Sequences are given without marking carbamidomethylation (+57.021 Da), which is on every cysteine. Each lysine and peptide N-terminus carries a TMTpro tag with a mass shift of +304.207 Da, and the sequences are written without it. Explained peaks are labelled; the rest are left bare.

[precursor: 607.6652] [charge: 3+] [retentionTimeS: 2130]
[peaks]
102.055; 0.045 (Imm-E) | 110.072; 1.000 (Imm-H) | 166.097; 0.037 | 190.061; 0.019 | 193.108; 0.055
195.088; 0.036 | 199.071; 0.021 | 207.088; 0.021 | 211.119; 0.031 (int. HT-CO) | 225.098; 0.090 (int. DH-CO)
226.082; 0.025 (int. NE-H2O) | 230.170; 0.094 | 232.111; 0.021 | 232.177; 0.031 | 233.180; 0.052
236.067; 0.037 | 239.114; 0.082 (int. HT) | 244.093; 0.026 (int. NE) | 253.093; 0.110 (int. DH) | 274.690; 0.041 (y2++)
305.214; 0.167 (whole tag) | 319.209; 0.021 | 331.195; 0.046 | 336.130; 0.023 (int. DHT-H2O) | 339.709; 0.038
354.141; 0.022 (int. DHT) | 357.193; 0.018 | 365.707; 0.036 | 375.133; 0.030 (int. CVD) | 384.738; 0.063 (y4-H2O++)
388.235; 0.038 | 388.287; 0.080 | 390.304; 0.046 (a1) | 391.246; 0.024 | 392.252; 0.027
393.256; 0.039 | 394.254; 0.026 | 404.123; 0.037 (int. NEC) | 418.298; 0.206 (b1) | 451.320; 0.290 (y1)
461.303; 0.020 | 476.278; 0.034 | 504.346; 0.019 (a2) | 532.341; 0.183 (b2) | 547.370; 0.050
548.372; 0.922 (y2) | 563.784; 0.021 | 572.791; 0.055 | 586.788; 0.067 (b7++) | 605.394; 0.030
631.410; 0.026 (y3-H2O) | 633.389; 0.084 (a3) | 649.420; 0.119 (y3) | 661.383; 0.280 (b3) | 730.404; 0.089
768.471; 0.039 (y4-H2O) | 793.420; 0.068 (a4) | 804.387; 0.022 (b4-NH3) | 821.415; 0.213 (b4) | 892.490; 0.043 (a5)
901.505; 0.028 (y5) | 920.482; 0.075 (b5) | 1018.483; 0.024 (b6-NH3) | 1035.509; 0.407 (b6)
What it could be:
1. LNECVDHTPK, 99%
Mods: only the fixed ones
Calculated mass: 1819.9748 Da
Bond coverage: 9 of 9
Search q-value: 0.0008
Organism: Homo sapiens
Neutral mass: 1819.974 Da

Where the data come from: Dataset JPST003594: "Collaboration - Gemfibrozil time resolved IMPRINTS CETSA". Material from Homo sapiens was analysed. Experimental condition: strain: PC3; fraction: 7. Digestion: trypsin. Instrument used: Q Exactive. Fragmentation used: HCD.